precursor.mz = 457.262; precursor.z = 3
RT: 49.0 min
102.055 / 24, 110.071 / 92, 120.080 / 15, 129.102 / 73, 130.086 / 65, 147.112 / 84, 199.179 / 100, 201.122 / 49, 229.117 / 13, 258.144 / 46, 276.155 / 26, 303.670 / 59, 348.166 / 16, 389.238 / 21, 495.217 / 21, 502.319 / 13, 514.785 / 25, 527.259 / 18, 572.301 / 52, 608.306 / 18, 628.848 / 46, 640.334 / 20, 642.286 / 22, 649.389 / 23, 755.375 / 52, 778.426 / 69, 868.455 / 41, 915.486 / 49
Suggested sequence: IIDIHEFLLEK (confidence 99%)
Modifications: none | Chemical formula: C65H104N14O18 | Cleavages seen: 10 of 10 | Neutral mass: 1368.764 Da | Order not shown by the fragments: none
Peak labels:
147.112	y1
276.155	y2
389.238	y3
502.319	y4
649.389	y5
778.426	y6
915.486	y7
514.785	y8²⁺
572.301	y9²⁺
628.848	y10²⁺
868.455	b7
129.102	y1-H2O
130.086	y1-NH3
258.144	y2-H2O
199.179	a2
201.122	int ID-CO
229.117	int ID
495.217	int DIHE
527.259	int IHEF
102.055	imm(E)
110.071	imm(H)
120.080	imm(F)

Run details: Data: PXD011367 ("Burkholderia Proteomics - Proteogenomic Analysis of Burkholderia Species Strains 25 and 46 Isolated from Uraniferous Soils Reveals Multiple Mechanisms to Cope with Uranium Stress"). This one is from Burkholderia sp. H5.7(2011). The sample: strain: SRS-46; genome: SAMN08567954; material: cells; treatment: uranyl nitrate; dose: 1000 µM uranium; time: 1 day; medium: 4 M medium with 0.04% yeast extract. enzyme=trypsin. Instrument for these spectra: Q Exactive.